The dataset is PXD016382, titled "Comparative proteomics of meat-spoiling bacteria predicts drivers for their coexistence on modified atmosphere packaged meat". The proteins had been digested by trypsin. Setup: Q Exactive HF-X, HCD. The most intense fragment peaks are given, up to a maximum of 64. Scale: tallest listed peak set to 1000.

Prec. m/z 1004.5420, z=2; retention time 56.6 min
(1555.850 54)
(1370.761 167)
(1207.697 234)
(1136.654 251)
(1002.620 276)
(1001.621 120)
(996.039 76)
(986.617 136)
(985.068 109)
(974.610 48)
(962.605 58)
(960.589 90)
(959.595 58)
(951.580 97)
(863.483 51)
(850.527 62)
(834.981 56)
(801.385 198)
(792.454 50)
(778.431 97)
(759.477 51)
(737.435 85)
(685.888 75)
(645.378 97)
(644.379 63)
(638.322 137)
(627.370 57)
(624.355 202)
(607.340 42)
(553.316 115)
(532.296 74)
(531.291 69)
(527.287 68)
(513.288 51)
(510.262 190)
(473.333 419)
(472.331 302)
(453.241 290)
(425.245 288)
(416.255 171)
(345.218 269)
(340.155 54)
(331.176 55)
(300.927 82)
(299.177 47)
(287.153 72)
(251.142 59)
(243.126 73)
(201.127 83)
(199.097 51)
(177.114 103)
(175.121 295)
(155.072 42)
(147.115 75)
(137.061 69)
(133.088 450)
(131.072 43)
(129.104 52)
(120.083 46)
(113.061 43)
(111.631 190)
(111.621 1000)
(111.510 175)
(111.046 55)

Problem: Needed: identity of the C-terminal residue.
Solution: Lysine, i.e. K.

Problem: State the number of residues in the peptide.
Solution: 19 residues.

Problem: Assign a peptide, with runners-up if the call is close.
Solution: (-17.03)-QLDIGQYAGQTLIAHAPTK
Match probability: 99%
Competing matches: -

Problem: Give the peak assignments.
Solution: 453.241 = b4, 425.245 = a4, 345.218 = y3, 1136.654 = y11, 1207.697 = y12, 624.355 = y6, 801.385 = b7, 510.262 = b5, 416.255 = y4, 1370.761 = y13, 638.322 = b6, 553.316 = y5, 778.431 = y15²⁺, 951.580 = y9, 737.435 = y7, 147.115 = y1, 685.888 = y13²⁺, 850.527 = y8, 340.155 = b3, 1555.850 = y15, 129.104 = y1-H2O, 299.177 = IGQ internal

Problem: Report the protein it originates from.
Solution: Uncharacterized protein (KII88_05100, A0AB35FZG9, Leuconostoc gelidum), residues 16 to 34 (shared; other genes: 2).